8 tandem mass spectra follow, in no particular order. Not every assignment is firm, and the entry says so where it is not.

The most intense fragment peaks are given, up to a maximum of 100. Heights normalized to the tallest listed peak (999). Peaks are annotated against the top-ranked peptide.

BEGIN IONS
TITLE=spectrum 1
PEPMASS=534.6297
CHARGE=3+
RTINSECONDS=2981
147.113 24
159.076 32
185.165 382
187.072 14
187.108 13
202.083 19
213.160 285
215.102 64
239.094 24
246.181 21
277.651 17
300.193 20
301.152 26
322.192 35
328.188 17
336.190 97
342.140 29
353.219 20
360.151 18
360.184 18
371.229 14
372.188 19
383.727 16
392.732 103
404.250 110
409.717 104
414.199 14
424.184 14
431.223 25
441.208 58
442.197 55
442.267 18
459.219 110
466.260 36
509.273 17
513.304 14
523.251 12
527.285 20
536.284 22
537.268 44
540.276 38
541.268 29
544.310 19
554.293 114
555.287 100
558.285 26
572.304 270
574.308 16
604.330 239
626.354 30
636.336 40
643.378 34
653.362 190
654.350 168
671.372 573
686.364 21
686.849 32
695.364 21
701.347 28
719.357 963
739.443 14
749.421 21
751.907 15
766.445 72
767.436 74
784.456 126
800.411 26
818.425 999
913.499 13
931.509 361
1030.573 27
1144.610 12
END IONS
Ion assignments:
m/z 147.11: y1
m/z 159.08: internal SA
m/z 185.17: a2
m/z 187.07: internal DA
m/z 187.11: internal VD-CO
m/z 202.08: internal SN
m/z 213.16: b2
m/z 215.10: internal VD
m/z 246.18: y2
m/z 300.19: b3
m/z 301.15: internal SNV
m/z 328.19: internal LVD
m/z 353.22: b4-H2O
m/z 360.15: internal SASN
m/z 360.18: y7++
m/z 371.23: b4
m/z 372.19: internal ASNV
m/z 404.25: y4
m/z 409.72: y8++
m/z 466.26: y9++
m/z 544.31: a6
m/z 554.29: b6-H2O
m/z 572.30: b6
m/z 604.33: y6
m/z 643.38: a7
m/z 653.36: b7-H2O
m/z 654.35: b7-NH3
m/z 671.37: b7
m/z 686.36: y14-H2O++
m/z 686.85: y14-NH3++
m/z 695.36: y14++
m/z 701.35: y7-H2O
m/z 719.36: y7
m/z 751.91: y15++
m/z 766.45: b8-H2O
m/z 767.44: b8-NH3
m/z 784.46: b8
m/z 800.41: y8-H2O
m/z 818.43: y8
m/z 913.50: y9-H2O
m/z 931.51: y9
m/z 1030.57: y10
m/z 1144.61: y11
Peptide: VLSASNVLVDAEGTVK
P(correct): 99%
Close rivals: none in contention
Molecular formula: C69H120N18O25
Intensity explained: 84%
Measured neutral mass: 1600.867 Da

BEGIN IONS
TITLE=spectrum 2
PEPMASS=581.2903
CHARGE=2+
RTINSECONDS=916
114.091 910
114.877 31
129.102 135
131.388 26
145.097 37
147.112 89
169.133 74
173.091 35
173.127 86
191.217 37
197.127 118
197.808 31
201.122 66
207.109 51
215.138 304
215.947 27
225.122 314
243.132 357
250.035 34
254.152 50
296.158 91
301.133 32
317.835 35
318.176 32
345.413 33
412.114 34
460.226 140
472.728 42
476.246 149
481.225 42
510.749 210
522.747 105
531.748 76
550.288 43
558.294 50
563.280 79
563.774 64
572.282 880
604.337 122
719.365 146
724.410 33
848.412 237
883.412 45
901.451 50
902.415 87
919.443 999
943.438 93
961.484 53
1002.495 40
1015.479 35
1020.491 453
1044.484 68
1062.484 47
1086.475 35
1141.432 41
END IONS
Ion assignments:
m/z 114.09: a1
m/z 129.10: y1-H2O
m/z 145.10: internal TA-CO
m/z 147.11: y1
m/z 173.09: internal TA
m/z 215.14: a2
m/z 225.12: b2-H2O
m/z 243.13: b2
m/z 296.16: b3-H2O
m/z 318.18: y3
m/z 460.23: y9++
m/z 476.25: y5
m/z 510.75: y10++
m/z 572.28: prec-H2O++
m/z 604.34: y6
m/z 719.37: y7
m/z 848.41: y8
m/z 883.41: b9-H2O
m/z 902.42: y9-NH3
m/z 919.44: y9
m/z 1020.49: y10
Peptide: (ac)-VTAEDKGTGNK
P(correct): 99%
Close rivals: none in contention
Molecular formula: C47H80N14O20
Intensity explained: 77%
Measured neutral mass: 1160.566 Da

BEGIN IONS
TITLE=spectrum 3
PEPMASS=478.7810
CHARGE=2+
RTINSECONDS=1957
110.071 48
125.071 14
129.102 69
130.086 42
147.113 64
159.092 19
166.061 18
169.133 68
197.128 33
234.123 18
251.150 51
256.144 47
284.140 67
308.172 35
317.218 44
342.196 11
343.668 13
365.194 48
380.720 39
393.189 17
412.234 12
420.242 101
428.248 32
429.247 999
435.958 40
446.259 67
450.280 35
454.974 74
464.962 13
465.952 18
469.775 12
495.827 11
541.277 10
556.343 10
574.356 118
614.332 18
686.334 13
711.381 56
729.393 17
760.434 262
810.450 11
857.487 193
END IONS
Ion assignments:
m/z 129.10: y1-H2O
m/z 130.09: y1-NH3
m/z 147.11: y1
m/z 159.09: Imm-W
m/z 169.13: a2
m/z 197.13: b2
m/z 256.14: internal PW-CO
m/z 284.14: internal PW
m/z 317.22: y3
m/z 365.19: b3-H2O
m/z 380.72: y6++
m/z 412.23: internal PWK
m/z 420.24: y7-H2O++
m/z 428.25: y4-H2O
m/z 429.25: y7++
m/z 446.26: y4
m/z 469.78: prec-H2O++
m/z 541.28: internal PWKE
m/z 556.34: y5-H2O
m/z 574.36: y5
m/z 711.38: internal PWKEGI
m/z 760.43: y6
m/z 810.45: b7
m/z 857.49: y7
Peptide: VPWKEGIK
P(correct): 99%
Close rivals: none in contention
Molecular formula: C46H73N11O11
Intensity explained: 84%
Measured neutral mass: 955.547 Da

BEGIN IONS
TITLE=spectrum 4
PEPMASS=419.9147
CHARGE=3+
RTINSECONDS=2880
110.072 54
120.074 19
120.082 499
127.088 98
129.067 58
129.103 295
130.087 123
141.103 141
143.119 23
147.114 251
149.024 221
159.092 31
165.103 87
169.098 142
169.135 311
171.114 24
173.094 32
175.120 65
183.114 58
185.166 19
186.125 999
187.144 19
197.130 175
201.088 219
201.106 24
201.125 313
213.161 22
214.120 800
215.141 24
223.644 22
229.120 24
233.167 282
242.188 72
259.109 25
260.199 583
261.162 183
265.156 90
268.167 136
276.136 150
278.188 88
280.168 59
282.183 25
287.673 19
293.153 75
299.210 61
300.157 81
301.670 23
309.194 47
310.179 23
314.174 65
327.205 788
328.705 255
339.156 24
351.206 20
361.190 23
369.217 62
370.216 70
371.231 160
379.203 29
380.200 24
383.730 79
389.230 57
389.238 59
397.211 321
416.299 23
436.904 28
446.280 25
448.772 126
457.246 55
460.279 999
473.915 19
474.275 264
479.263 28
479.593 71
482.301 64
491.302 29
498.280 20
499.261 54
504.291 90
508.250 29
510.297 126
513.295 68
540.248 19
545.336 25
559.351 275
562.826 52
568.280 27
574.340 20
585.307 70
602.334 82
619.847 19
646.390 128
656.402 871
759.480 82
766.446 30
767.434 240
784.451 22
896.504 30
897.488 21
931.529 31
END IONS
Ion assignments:
m/z 120.08: Imm-F
m/z 129.10: y1-H2O
m/z 130.09: y1-NH3
m/z 143.12: internal VA-CO
m/z 147.11: y1
m/z 169.14: internal PV-CO
m/z 171.11: internal VA
m/z 173.09: internal AE-CO
m/z 185.17: internal VI-CO
m/z 186.13: a2
m/z 197.13: internal PV
m/z 201.09: internal AE
m/z 213.16: internal VI
m/z 214.12: b2
m/z 233.17: internal IF-CO
m/z 242.19: y2-H2O
m/z 260.20: y2
m/z 261.16: internal IF
m/z 268.17: internal PVA
m/z 276.14: internal FQ
m/z 299.21: a3
m/z 300.16: internal VAE
m/z 309.19: b3-H2O
m/z 310.18: b3-NH3
m/z 314.17: internal AEL
m/z 327.21: b3
m/z 328.71: y6++
m/z 371.23: y3-H2O
m/z 383.73: y7-H2O++
m/z 389.24: y3
m/z 397.21: internal PVAE
m/z 446.28: a4
m/z 457.25: b4-NH3
m/z 460.28: y4
m/z 474.28: b4
m/z 510.30: internal PVAEL
m/z 559.35: y5
m/z 574.34: a5
m/z 585.31: b5-NH3
m/z 602.33: b5
m/z 656.40: y6
m/z 766.45: y7-H2O
m/z 767.43: y7-NH3
m/z 931.53: y8
Peptide: NVIFQPVAELK
P(correct): 99%
Close rivals: none in contention
Molecular formula: C59H96N14O16
Intensity explained: 76%
Measured neutral mass: 1256.722 Da

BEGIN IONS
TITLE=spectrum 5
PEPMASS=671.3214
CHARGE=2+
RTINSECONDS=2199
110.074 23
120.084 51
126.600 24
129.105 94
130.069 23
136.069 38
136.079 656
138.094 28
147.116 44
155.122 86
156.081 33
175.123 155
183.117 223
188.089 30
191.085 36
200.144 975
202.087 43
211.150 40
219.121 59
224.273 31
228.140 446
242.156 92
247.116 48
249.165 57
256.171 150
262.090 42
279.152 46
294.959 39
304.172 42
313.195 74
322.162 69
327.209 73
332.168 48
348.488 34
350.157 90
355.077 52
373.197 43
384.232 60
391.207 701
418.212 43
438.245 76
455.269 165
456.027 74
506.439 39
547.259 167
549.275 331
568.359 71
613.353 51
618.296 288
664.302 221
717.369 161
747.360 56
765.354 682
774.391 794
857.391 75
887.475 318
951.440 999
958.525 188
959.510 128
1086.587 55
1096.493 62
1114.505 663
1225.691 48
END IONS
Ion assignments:
m/z 664.30: y6
m/z 951.44: b8
Peptide: KVYWTDTGTN(deam)R
P(correct): 45%
Close rivals: KVYWTDTGTNR at M+1 - 10%
Measured neutral mass: 1340.628 Da

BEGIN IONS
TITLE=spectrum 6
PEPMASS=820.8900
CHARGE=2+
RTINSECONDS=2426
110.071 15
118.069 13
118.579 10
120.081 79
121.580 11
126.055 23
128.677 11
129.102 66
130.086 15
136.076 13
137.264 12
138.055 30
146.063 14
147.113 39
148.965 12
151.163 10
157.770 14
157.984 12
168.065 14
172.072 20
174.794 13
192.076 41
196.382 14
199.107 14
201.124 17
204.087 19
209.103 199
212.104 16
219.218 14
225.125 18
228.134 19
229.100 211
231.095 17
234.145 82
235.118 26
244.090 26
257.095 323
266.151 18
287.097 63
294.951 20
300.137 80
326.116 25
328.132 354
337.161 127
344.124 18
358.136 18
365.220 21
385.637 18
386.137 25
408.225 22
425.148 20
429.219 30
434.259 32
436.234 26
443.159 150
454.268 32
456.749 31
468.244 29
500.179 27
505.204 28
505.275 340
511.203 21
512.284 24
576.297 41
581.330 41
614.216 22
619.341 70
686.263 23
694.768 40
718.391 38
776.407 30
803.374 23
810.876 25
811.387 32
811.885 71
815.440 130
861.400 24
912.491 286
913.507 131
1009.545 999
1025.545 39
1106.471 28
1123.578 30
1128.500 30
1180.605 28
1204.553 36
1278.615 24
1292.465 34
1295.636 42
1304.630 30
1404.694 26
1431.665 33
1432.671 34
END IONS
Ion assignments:
m/z 110.07: Imm-H
m/z 120.08: Imm-F
m/z 129.10: y1-H2O
m/z 130.09: y1-NH3
m/z 147.11: y1
m/z 172.07: internal GN
m/z 201.12: internal SI
m/z 212.10: internal NP
m/z 234.15: y2
m/z 235.12: internal PH
m/z 287.10: internal DGN
m/z 358.14: internal ADGN
m/z 408.23: y7++
m/z 434.26: y4
m/z 456.75: y8++
m/z 505.28: y9++
m/z 581.33: y5
m/z 614.22: b6-NH3
m/z 718.39: y6
m/z 811.39: prec-H2O++
m/z 811.89: prec-NH3++
m/z 815.44: y7
m/z 912.49: y8
m/z 1009.55: y9
m/z 1123.58: y10
m/z 1180.61: y11
m/z 1278.62: y12-NH3
m/z 1295.64: y12
Peptide: C(cam)LADGNPPPHFSISK at M+1
P(correct): 85%
Close rivals: C(cam)LADGN(deam)PPPHFSISK - 5%
Molecular formula: C72H110N20O22S
Intensity explained: 47%
Measured neutral mass: 1639.765 Da (M+1 peak)

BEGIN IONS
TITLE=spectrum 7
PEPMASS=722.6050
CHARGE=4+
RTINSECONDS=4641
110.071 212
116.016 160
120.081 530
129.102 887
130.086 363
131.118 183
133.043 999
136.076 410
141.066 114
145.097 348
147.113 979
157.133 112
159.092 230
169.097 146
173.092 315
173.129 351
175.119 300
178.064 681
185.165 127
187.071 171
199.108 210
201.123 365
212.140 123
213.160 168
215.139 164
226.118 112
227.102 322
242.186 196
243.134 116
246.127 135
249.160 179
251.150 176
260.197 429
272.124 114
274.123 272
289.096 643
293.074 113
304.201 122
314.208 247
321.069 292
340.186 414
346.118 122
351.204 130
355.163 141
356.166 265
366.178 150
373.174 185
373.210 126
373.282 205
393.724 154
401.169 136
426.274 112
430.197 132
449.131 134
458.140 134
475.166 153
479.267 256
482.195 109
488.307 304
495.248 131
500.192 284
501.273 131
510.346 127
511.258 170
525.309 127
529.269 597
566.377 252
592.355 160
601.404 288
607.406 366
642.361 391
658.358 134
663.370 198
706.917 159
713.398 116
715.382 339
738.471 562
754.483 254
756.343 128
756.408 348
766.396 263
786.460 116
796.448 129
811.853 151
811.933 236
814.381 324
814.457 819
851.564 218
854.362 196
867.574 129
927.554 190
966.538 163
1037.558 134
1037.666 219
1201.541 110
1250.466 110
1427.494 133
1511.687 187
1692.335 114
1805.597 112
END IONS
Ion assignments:
m/z 110.07: Imm-H
m/z 129.10: y1-H2O
m/z 130.09: y1-NH3
m/z 133.04: Imm-C(cam)
m/z 145.10: a2
m/z 147.11: y1
m/z 159.09: Imm-W
m/z 173.09: b2
m/z 242.19: y2-H2O
m/z 260.20: y2
m/z 373.28: y3
m/z 426.27: y7++
m/z 488.31: y4
Peptide: TALKEDGVLC(cam)C(cam)QGEC(cam)QWLHLDLIK at M+1
P(correct): 90%
Close rivals: none in contention
Molecular formula: C124H200N34O39S3
Intensity explained: 23%
Measured neutral mass: 2886.391 Da (M+1 peak)

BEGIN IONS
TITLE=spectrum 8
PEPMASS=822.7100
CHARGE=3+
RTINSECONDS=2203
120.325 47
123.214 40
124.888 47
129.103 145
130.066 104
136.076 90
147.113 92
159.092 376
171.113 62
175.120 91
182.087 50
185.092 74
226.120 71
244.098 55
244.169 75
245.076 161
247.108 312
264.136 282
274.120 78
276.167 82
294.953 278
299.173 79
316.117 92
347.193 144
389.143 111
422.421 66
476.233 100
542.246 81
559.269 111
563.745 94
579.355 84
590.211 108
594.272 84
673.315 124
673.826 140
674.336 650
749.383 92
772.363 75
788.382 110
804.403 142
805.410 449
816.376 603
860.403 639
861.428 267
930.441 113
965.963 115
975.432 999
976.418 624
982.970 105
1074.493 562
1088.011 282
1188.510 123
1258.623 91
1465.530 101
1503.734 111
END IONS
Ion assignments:
m/z 129.10: y1-H2O
m/z 130.07: y2-NH3++
m/z 136.08: Imm-Y
m/z 147.11: y1
m/z 159.09: Imm-W
m/z 245.08: internal DE
m/z 264.14: a2
m/z 274.12: b2-H2O
m/z 316.12: internal DEA
m/z 347.19: y3
m/z 389.14: b3-H2O
m/z 476.23: y4
m/z 559.27: y5-H2O
m/z 590.21: b5-NH3
m/z 674.34: y6
m/z 816.38: y14++
m/z 860.40: y8
m/z 930.44: y16++
m/z 965.96: y17++
m/z 975.43: y9
m/z 1074.49: y10
m/z 1188.51: b10-H2O
Peptide: QYDEALN(deam)KQDWVDGEPTEAEK
P(correct): 85%
Close rivals: QYDEALNKQ(deam)DWVDGEPTEAEK - 10%
Molecular formula: C106H156N26O42
Intensity explained: 56%
Measured neutral mass: 2465.108 Da

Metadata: The analysed material came from Homo sapiens. Enzymatic digestion was performed using trypsin. Dissociation method: HCD.